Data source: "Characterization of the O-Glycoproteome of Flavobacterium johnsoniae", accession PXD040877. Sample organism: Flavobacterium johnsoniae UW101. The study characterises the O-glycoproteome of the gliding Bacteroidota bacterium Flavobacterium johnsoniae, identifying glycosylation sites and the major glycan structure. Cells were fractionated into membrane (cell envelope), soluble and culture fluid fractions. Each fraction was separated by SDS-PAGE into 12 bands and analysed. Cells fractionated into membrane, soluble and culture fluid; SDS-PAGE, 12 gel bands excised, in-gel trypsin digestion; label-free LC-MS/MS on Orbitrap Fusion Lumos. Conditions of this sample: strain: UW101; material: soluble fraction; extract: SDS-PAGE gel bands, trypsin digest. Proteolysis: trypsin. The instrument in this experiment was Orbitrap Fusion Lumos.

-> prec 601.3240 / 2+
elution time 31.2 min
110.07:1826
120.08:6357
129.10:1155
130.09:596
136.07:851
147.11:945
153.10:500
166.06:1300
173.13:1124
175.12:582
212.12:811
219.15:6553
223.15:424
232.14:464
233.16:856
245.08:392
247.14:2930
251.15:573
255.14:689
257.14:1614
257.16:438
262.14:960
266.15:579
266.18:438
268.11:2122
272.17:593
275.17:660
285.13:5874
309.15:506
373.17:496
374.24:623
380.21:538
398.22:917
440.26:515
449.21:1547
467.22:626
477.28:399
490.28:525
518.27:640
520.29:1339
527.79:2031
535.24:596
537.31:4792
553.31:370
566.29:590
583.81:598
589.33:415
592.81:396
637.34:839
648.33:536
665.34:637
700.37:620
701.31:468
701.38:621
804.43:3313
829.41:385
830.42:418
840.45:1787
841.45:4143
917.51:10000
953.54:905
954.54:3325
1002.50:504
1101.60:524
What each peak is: y1 +R 175.12, y2 +P 272.17, y4 +PA 440.26, y5 +P 537.31, y8 +D(-18.01)GI 804.43, y9 +L 917.51, y10^2 +H 527.79, b2 +FH 285.13, b3 +L 398.22, b6 +D(-18.01)GI 665.34, y2-NH3 255.14, y5-NH3 520.29, b3-H2O 380.21, a2 257.14, a6 637.34, parent-NH3^2 592.81, internal HL-CO 223.15, internal HL 251.15, internal PPA 266.15, immonium H 110.07, immonium F 120.08
Interpretation: FHLD(-18.01)GIPPAPR
Assignment confidence: strong, 85%
Other candidates: nothing close
Calculated monoisotopic mass: 1200.6404 Da
Precursor error: -5.8 ppm
Explained intensity: 50%
Bond coverage: 7 of 10
Protein: Chaperone protein DnaK (dnaK, A5FGL1)
Protein positions: 451-461
Stretches of unproven order: D4-I6, P8-A9